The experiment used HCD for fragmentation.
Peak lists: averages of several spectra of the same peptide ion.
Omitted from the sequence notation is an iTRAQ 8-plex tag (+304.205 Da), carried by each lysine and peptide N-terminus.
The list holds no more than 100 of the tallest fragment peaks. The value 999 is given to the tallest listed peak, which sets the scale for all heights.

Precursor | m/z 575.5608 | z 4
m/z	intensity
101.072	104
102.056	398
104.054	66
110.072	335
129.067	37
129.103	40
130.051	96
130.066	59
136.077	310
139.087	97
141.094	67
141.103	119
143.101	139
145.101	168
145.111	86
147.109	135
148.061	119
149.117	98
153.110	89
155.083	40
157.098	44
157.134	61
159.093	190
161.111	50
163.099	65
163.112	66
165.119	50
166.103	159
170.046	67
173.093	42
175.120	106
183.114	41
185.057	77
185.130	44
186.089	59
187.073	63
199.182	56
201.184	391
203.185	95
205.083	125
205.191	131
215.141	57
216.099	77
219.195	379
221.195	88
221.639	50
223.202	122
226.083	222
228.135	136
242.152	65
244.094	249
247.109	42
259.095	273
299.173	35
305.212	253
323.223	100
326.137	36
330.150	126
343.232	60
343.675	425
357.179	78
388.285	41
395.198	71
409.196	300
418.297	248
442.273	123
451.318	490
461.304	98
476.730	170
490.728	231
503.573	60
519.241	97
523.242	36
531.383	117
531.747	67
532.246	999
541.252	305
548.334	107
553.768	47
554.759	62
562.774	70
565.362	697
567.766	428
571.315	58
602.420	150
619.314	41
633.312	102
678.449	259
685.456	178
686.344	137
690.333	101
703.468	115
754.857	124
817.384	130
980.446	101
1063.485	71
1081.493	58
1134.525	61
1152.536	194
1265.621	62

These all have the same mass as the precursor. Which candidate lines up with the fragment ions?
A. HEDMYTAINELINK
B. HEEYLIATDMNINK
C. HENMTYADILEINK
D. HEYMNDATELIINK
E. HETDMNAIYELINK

A: HEDMYTAINELINK.

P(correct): 99%
Peak assignments:
m/z 451.318: y(1)
m/z 565.362: y(2)
m/z 678.449: y(3)
m/z 442.273: b(1)
m/z 221.639: b(1) 2+
m/z 571.315: b(2)
m/z 686.344: b(3)
m/z 343.675: b(3) 2+
m/z 817.384: b(4)
m/z 409.196: b(4) 2+
m/z 980.446: b(5)
m/z 490.728: b(5) 2+
m/z 1081.493: b(6)
m/z 541.252: b(6) 2+
m/z 1152.536: b(7)
m/z 1265.621: b(8)
m/z 633.312: b(8) 2+
m/z 690.333: b(9) 2+
m/z 754.857: b(10) 2+
m/z 548.334: y(2)-NH3
m/z 1063.485: b(6)-H2O
m/z 532.246: b(6)-H2O 2+
m/z 1134.525: b(7)-H2O
m/z 567.766: b(7)-H2O 2+
m/z 145.101: int TA-CO
m/z 155.083: int TA-H2O
m/z 157.134: int AI-CO
m/z 173.093: int TA
m/z 185.130: int AI
m/z 216.099: int NE-CO
m/z 226.083: int NE-H2O
m/z 228.135: int IN
m/z 244.094: int NE
m/z 299.173: int AIN
m/z 357.179: int INE
m/z 102.056: E immonium
m/z 104.054: M immonium
m/z 110.072: H immonium
m/z 136.077: Y immonium
m/z 305.212: cleaved tag